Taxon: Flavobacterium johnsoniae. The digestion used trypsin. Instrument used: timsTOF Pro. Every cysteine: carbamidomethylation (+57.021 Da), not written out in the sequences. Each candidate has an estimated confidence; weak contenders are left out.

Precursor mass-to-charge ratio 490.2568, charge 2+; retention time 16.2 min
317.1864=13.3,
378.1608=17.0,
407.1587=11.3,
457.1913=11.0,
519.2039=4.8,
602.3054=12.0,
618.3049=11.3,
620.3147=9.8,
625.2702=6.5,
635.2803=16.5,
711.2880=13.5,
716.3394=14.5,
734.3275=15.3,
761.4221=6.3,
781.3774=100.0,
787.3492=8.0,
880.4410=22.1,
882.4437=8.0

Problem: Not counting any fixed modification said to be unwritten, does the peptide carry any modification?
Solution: Modifications to report: none.

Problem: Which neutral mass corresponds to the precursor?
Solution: With 1.00728 as the proton mass, (m/z − 1.00728) × 2 = 978.499 Da.

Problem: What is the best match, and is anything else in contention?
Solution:
* VVYNEEVK	confident, 99%

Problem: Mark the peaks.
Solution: {"YNE internal": 407.1587, "y(5)": 618.3049, "b(6)": 734.3275, "y(6)": 781.3774, "y(7)": 880.4410}

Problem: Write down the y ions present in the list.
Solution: y5, y6 and y7.